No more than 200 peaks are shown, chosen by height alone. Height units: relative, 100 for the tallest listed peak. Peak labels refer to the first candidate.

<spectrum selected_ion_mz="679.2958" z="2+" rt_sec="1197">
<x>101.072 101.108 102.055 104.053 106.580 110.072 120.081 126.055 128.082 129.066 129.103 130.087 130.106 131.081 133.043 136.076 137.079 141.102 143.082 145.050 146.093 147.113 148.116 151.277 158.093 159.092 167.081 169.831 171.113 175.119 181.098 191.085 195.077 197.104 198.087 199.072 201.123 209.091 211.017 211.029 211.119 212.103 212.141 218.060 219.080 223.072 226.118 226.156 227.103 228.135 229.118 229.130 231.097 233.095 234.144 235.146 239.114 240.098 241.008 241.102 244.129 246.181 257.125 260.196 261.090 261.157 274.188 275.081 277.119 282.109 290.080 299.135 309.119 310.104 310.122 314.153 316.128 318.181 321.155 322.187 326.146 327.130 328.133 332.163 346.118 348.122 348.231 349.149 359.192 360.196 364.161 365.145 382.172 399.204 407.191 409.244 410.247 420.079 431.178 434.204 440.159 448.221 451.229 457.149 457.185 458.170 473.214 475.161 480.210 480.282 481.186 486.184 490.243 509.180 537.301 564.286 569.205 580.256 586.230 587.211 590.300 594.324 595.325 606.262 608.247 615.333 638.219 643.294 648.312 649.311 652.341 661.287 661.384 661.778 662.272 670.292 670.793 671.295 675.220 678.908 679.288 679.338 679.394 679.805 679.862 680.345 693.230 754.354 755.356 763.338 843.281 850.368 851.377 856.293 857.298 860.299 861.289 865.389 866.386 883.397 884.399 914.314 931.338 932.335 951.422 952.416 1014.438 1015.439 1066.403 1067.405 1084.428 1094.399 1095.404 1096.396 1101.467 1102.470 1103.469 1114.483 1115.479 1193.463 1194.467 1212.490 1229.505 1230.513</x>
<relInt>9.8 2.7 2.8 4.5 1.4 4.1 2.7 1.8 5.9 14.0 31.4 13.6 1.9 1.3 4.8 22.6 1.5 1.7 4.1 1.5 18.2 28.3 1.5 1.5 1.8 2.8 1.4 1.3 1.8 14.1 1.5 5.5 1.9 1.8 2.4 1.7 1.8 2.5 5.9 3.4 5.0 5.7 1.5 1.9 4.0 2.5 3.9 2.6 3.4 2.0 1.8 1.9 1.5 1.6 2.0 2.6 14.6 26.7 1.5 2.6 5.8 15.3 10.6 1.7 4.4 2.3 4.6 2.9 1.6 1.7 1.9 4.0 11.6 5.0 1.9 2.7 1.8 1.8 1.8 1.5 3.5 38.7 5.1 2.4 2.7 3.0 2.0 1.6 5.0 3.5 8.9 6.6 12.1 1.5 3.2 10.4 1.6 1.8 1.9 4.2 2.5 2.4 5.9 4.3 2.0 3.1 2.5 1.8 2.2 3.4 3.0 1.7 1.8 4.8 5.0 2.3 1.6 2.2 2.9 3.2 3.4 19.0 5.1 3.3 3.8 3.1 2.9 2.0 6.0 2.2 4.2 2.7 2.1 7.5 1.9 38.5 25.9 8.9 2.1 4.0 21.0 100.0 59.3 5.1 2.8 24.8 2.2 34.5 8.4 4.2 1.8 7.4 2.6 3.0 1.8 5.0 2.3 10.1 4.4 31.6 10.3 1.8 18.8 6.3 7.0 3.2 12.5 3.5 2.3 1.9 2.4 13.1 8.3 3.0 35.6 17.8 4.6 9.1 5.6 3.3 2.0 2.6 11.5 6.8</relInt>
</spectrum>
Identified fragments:
* 101.072 = a1
* 101.108 = imm K
* 102.055 = imm E
* 104.053 = imm M
* 129.066 = internal-GA
* 129.103 = y1-H2O
* 130.087 = y1-NH3
* 130.106 = y1-H2O M+1
* 133.043 = imm C(cam)
* 136.076 = imm Y
* 137.079 = imm Y M+1
* 147.113 = y1
* 148.116 = y1 M+1
* 191.085 = internal-SM-CO
* 218.060 = internal-C(cam)G
* 219.080 = internal-SM
* 229.130 = a2
* 233.095 = internal-ME-CO
* 239.114 = b2-H2O
* 240.098 = b2-NH3
* 241.102 = b2-NH3 M+1
* 246.181 = y2
* 257.125 = b2
* 261.090 = internal-ME
* 275.081 = internal-C(cam)GG
* 290.080 = internal-EC(cam)
* 326.146 = b3-H2O
* 327.130 = b3-NH3
* 328.133 = b3-NH3 M+1
* 346.118 = internal-C(cam)GGA
* 348.122 = internal-SME
* 349.149 = internal-GGAY
* 409.244 = y3
* 410.247 = y3 M+1
* 457.185 = b4-H2O
* 458.170 = b4-NH3
* 480.282 = y4
* 537.301 = y5
* 586.230 = b5-H2O
* 587.211 = b5-NH3
* 594.324 = y6
* 595.325 = y6 M+1
* 606.262 = y11-H2O++
* 670.292 = precursor-H2O++
* 670.793 = precursor-H2O++ M+1
* 671.295 = precursor-H2O++ M+2
* 754.354 = y7
* 755.356 = y7 M+1
* 860.299 = b8-H2O
* 861.289 = b8-NH3
* 865.389 = y8-H2O
* 866.386 = y8-H2O M+1
* 883.397 = y8
* 884.399 = y8 M+1
* 931.338 = b9-H2O
* 932.335 = b9-H2O M+1
* 1014.438 = y9
* 1015.439 = y9 M+1
* 1094.399 = b10-H2O
* 1095.404 = b10-H2O M+1
* 1101.467 = y10
* 1102.470 = y10 M+1
* 1103.469 = y10 M+2
* 1193.463 = b11-H2O
* 1194.467 = b11-H2O M+1
* 1212.490 = y11-NH3
Possible peptides: {"QQSMEC(cam)GGAYVK": "very strong, 99%"}
Modifications: carbamidomethylation on C6 | Monoisotopic mass: 1356.5802 Da | Mass error: -2.3 ppm | Cleavages seen: 10 of 11 | Precursor neutral mass: 1356.577 Da | Cleavage: one end was not made by the enzyme | Residues the ladder does not order: none

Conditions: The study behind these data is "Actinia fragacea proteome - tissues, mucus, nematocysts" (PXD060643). Biological source: Actinia fragacea. Sample details: extract: SDT buffer protein extract, trypsin digest. The digest was prepared with trypsin. The instrument was Q Exactive HF, and the fragmentation method was HCD.